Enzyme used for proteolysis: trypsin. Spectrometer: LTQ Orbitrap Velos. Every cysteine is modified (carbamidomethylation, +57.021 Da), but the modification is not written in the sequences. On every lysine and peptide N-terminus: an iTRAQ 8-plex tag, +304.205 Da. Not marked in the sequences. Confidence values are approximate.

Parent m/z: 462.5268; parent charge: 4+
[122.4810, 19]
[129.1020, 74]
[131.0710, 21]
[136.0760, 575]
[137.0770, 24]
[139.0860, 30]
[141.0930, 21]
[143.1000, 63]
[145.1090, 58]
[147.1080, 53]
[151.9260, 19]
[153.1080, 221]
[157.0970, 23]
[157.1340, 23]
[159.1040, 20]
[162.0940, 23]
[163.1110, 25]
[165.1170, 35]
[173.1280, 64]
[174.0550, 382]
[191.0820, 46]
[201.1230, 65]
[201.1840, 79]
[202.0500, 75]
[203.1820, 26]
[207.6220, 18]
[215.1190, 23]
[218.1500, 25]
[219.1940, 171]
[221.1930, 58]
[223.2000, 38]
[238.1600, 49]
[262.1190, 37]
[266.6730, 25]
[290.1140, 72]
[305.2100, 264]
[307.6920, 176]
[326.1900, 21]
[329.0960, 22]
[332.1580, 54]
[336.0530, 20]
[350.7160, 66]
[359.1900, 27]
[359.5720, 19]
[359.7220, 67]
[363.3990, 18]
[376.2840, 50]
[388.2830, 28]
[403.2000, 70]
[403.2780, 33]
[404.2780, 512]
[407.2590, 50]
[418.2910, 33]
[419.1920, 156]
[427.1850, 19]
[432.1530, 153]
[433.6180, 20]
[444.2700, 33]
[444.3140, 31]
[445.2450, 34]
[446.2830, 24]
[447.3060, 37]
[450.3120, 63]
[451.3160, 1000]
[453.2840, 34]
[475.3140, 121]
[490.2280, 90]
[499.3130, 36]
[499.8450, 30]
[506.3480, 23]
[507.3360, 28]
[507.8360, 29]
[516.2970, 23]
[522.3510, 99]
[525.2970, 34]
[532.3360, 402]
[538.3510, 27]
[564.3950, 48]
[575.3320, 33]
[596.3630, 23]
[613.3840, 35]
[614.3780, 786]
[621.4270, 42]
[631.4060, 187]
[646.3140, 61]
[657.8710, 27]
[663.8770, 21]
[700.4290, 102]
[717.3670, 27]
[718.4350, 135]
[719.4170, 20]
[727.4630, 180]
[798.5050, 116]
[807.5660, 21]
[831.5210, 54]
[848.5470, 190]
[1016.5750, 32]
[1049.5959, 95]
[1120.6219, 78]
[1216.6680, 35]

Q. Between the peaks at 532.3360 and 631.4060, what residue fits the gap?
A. It works out to 99.0700, which fits valine (V) (residue mass 99.0684).

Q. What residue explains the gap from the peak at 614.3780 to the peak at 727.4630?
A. Observed difference: 113.0850. Matching residue: leucine or isoleucine (L/I). Residue mass: 113.0841.

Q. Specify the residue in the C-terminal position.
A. Lysine, i.e. K.

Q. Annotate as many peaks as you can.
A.
y1 451.3160
y2 614.3780
y2²⁺ 307.6920
y3 727.4630
y4 798.5050
y5 1016.5750
y7 1216.6680
b1 404.2780
b2 475.3140
b3 532.3360
b4 631.4060
b5 718.4350
b6 831.5210
b7 1049.5959
b8 1120.6219
y2-H2O 596.3630
b5-H2O 700.4290
a1 376.2840
GV-CO internal 129.1020
GV internal 157.0970
SL-CO internal 173.1280
SL internal 201.1230
W[+31.9898]A-CO internal 262.1190
W[+31.9898]A internal 290.1140
LW[+31.9898] internal 332.1580
SLW[+31.9898] internal 419.1920
SLW[+31.9898]A internal 490.2280
imm(Y) 136.0760
whole tag 305.2100

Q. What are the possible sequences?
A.
1. VAGVSLW[+31.9898]ALYK (good)